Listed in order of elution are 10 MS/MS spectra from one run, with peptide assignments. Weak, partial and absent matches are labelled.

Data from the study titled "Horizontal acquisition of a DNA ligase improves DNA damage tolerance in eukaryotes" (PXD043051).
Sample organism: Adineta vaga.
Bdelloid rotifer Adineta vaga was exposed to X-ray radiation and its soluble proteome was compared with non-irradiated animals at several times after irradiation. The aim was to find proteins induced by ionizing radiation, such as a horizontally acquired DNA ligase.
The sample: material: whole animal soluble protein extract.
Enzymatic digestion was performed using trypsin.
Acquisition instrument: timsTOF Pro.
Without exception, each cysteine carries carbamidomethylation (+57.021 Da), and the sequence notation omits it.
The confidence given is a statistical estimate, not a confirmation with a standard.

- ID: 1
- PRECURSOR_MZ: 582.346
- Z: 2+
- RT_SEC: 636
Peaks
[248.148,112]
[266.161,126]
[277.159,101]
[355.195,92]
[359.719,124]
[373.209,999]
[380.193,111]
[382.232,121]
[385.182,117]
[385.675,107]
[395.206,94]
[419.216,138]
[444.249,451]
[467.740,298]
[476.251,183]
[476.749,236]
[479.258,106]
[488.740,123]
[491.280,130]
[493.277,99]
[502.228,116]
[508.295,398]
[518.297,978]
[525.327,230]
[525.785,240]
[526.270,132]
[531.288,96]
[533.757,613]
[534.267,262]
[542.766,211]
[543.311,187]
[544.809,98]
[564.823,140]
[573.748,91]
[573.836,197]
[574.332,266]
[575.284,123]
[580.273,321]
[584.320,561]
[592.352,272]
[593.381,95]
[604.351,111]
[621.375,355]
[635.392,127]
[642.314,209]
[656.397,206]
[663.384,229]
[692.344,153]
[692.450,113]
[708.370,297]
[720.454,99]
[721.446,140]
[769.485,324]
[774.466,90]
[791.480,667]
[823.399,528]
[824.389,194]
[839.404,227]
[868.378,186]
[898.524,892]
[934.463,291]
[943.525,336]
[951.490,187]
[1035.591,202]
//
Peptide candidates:
1. KHEILIAPDK (65%)
Precursor neutral mass: 1162.677 Da
Annotation: 543.311 = y5 | 656.397 = y6 +L | 769.485 = y7 +I | 898.524 = y8 +E | 1035.591 = y9 +H | 518.297 = y9^2 | 266.161 = b2 +KH | 395.206 = b3 +E | 508.295 = b4 +I | 621.375 = b5 +L | 248.148 = b2-H2O | 604.351 = b5-NH3 | 593.381 = a5 | 573.836 = precursor-NH3^2 | 380.193 = int HEI | 493.277 = int HEIL

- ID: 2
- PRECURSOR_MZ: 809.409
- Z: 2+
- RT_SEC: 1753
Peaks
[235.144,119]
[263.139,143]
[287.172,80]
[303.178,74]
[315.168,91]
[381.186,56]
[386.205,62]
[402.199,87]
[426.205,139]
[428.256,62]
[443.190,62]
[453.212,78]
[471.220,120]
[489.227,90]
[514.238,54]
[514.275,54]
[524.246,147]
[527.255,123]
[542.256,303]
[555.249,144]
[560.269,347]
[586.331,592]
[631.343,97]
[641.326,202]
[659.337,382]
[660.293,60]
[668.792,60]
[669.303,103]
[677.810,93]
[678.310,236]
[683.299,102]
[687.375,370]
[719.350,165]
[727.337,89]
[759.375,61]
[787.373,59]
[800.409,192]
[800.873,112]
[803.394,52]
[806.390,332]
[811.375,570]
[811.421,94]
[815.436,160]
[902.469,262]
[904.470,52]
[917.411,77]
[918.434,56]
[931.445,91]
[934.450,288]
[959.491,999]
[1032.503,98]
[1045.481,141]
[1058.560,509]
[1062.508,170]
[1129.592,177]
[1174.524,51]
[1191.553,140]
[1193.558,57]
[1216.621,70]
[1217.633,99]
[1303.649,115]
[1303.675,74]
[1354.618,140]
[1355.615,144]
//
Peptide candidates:
1. TSGVSGGIGSQTPSVAGR (85%)
Mods: none
Formula: C65H112N22O26
Matched intensity: 39%
Precursor neutral mass: 1616.803 Da
Annotation: 303.178 = y3 +AGR | 586.331 = y6 +PSV | 687.375 = y7 +T | 815.436 = y8 +Q | 902.469 = y9 +S | 959.491 = y10 +G | 1129.592 = y12 +GI | 489.227 = b6 | 659.337 = b8 +GI | 803.394 = b10 +GS | 931.445 = b11 +Q | 1032.503 = b12 +T | 471.220 = b6-H2O | 641.326 = b8-H2O | 631.343 = a8 | 800.409 = precursor-H2O^2 | 315.168 = int SGGI | 386.205 = int IGSQ

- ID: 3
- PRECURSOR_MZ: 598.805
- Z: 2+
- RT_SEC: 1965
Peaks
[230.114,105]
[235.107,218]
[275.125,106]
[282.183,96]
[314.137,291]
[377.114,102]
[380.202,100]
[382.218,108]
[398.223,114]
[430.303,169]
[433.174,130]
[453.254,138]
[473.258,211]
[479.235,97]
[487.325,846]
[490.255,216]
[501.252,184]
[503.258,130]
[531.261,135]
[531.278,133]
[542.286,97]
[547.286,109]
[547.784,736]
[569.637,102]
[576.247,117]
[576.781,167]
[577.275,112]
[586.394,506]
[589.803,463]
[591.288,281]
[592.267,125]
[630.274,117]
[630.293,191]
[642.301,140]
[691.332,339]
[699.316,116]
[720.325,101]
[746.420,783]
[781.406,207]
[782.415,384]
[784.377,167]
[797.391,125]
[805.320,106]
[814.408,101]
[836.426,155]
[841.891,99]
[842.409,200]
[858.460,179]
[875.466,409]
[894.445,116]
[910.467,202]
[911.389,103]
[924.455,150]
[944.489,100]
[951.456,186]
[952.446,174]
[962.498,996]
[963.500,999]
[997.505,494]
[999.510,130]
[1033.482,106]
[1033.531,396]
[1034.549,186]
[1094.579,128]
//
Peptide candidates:
1. YASECVGAIVK (99%)
Mods: only the fixed ones
Formula: C52H85N13O17S
Matched intensity: 41%
Precursor neutral mass: 1195.595 Da
Annotation: 430.303 = y4 | 487.325 = y5 +G | 586.394 = y6 +V | 746.420 = y7 +C | 875.466 = y8 +E | 962.498 = y9 +S | 1033.531 = y10 +A | 235.107 = b2 +YA | 944.489 = y9-H2O | 433.174 = b4-H2O | 589.803 = precursor-H2O^2 | 377.114 = int SEC | 963.500 = y9 13C

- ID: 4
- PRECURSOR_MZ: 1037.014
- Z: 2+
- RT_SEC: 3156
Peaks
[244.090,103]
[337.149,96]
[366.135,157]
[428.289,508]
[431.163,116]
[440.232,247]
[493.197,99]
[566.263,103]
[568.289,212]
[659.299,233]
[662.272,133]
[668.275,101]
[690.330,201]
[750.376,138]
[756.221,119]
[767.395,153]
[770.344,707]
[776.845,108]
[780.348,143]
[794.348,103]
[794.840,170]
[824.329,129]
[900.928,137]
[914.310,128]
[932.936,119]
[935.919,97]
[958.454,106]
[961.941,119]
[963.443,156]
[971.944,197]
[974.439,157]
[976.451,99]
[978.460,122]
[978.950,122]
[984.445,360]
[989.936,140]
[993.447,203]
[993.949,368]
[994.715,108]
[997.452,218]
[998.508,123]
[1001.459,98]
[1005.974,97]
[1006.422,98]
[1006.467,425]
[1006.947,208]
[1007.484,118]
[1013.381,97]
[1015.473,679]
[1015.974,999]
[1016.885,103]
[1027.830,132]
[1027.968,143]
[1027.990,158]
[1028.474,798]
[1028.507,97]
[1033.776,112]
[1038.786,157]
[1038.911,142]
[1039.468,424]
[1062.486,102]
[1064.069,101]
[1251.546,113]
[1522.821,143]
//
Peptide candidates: unknown
Precursor neutral mass: 2072.013 Da

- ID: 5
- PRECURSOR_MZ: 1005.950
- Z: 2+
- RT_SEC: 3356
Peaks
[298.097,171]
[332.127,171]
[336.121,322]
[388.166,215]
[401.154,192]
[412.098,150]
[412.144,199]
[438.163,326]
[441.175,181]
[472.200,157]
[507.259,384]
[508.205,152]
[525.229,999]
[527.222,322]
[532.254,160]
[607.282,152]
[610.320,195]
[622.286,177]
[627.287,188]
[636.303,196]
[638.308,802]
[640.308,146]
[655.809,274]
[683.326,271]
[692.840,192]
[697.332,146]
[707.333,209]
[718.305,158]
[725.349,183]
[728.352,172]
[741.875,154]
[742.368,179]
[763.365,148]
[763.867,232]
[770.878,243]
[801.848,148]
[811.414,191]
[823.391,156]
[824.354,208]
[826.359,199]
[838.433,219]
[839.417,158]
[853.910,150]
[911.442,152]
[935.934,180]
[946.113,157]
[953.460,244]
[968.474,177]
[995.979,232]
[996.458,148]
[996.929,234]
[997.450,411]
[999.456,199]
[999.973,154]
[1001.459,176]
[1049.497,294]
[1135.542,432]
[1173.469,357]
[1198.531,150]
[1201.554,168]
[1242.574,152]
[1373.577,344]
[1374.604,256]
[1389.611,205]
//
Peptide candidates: no reliable match
Precursor neutral mass: 2009.885 Da

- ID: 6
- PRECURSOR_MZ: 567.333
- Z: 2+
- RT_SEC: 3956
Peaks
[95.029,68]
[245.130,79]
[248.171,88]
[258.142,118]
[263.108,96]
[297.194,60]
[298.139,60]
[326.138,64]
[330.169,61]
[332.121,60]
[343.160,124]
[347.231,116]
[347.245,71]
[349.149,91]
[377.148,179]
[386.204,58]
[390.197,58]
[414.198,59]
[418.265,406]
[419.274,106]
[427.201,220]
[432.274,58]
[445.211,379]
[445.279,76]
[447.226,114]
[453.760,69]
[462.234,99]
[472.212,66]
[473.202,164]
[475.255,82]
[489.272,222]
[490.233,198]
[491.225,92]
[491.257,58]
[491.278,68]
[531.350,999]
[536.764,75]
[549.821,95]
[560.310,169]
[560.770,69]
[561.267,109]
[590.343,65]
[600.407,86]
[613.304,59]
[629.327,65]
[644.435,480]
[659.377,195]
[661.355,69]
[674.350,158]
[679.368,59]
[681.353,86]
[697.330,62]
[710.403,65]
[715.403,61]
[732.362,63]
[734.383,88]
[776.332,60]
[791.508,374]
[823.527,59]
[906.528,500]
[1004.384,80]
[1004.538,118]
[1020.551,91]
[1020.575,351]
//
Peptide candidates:
1. LNDFLLAVTK (95%)
Mods: none
Formula: C53H88N12O15
Matched intensity: 51%
Precursor neutral mass: 1132.651 Da
Annotation: 347.231 = y3 +VTK | 418.265 = y4 +A | 531.350 = y5 +L | 644.435 = y6 +L | 791.508 = y7 +F | 906.528 = y8 +D | 453.760 = y8^2 | 1020.575 = y9 +N | 343.160 = b3 +LND | 490.233 = b4 +F | 326.138 = b3-NH3 | 472.212 = b4-H2O | 473.202 = b4-NH3 | 462.234 = a4 | 377.148 = int NDF | 445.279 = int FLLA | 489.272 = int DFLL

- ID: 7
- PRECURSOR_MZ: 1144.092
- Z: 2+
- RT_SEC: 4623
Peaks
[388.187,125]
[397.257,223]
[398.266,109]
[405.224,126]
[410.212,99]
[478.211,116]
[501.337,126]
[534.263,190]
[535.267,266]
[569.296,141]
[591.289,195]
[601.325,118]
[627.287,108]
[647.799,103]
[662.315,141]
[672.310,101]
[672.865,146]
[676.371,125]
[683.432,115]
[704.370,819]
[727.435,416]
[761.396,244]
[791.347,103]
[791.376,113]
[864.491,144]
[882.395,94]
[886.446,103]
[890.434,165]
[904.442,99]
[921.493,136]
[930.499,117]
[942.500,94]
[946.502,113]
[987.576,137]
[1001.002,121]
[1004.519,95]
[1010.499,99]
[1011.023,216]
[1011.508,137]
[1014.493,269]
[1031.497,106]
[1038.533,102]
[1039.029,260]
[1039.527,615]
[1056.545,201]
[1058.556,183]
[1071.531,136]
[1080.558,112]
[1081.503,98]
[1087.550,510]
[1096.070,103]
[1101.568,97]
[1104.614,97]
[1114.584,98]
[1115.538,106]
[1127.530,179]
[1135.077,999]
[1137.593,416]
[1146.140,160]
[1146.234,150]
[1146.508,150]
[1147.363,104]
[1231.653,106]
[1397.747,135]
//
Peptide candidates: no reliable match
Precursor neutral mass: 2286.169 Da

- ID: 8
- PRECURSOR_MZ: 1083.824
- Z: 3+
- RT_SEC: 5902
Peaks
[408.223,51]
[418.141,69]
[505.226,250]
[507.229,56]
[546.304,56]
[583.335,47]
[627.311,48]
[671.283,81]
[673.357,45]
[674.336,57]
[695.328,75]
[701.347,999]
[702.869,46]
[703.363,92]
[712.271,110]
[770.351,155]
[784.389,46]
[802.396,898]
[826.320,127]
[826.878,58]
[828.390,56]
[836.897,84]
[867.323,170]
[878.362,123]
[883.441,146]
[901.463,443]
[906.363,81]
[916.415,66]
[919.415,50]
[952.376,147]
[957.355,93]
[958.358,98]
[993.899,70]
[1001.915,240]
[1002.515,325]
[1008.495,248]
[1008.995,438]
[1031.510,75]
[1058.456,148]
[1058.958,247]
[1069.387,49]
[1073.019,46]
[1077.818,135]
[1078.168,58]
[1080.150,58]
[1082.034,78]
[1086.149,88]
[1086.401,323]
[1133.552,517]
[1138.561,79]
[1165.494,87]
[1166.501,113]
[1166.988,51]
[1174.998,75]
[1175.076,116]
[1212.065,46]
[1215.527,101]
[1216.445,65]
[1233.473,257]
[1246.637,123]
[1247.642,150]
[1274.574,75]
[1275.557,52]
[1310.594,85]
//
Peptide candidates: unassigned
Precursor neutral mass: 3248.450 Da

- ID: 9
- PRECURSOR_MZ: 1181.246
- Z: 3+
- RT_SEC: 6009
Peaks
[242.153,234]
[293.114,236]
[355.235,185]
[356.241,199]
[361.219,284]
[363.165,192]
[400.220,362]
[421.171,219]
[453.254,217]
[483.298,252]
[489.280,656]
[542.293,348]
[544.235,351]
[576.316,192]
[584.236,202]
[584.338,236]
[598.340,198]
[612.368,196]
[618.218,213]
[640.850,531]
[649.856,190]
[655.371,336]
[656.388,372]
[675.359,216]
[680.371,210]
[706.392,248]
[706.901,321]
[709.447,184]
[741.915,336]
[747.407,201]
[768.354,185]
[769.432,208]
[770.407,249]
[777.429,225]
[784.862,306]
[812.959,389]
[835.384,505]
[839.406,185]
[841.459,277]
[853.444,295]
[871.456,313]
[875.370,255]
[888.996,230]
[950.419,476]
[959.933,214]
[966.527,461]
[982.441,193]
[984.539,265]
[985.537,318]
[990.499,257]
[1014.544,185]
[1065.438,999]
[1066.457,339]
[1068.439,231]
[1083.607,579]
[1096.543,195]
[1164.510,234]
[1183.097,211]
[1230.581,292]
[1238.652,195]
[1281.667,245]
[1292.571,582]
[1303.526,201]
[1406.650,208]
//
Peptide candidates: no reliable match
Precursor neutral mass: 3540.716 Da
Seems to contain ions of: LIQQTADTIVATGLAAAGYQYVNLDDCWQVSR [z=3] - 355.235 = b3 | 361.219 = y3 | 489.280 = y4 | 584.338 = b5 | 675.359 = y5 | 770.407 = b7 | 835.384 = y6 | 871.456 = b8 | 950.419 = y7 | 984.539 = b9 | 1065.438 = y8 | 1083.607 = b10 | 1292.571 = y10

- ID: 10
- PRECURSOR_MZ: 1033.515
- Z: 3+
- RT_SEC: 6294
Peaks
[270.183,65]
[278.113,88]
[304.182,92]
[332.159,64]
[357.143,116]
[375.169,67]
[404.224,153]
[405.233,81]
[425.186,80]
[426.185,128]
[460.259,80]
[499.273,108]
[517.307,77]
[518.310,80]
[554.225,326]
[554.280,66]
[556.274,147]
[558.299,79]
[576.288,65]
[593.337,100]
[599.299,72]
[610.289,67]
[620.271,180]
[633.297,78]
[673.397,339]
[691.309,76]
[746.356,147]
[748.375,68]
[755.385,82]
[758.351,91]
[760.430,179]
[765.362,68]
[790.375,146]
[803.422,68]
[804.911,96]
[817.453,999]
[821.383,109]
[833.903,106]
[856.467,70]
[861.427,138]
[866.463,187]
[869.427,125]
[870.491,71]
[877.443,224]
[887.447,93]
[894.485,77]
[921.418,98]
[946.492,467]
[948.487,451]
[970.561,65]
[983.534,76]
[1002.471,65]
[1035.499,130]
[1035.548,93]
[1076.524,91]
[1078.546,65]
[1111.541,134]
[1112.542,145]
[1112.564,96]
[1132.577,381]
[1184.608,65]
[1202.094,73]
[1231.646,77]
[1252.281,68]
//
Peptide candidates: none found
Precursor neutral mass: 3097.523 Da